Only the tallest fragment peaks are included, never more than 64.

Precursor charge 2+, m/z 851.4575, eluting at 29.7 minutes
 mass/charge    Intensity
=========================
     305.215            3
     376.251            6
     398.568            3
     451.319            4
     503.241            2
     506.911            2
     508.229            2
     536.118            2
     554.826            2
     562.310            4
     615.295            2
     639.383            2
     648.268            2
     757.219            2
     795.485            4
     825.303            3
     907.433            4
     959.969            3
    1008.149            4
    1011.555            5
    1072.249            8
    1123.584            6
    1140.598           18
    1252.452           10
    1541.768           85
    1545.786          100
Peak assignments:
y1: 451.319
y3: 639.383
y4: 795.485
y6: 1011.555
y7: 1140.598
b1: 376.251
b3: 562.310
b6: 907.433
y7-17: 1123.584
intact tag: 305.215
Peptide matches:
* [TMTpro]-AADESERGMK[TMTpro] 99%
Elemental formula: C58[13C]14H122N16[15N]4O24S
Calculated mass: 1700.9013 Da
Intensity explained: 19%
Backbone bonds with an ion: 6 of 9
Order taken from the database: A2-D3, S5-E6, G8-M9

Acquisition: Sample origin: Homo sapiens. The study asks how cancer-associated fibroblasts make EML4-ALK-driven non-small cell lung cancer cells resistant to ALK kinase inhibitors. Cell-type-specific labelling with amino acid precursors (CTAP) was combined with TMTpro 16-plex expression proteomics to compare cancer cells in monoculture and in coculture with fibroblasts, treated with vehicle (DMSO) or an ALK inhibitor, with 4 replicates each. All runs here are high-pH fractions of one multiplexed pool. Urea lysis, reduction/alkylation, Lys-C digestion, TMTpro 16-plex labelling, pooling, high-pH reversed-phase fractionation into 24 concatenated fractions; nanoLC C18 120-min gradient, Q Exactive HF-X, top-20 DDA.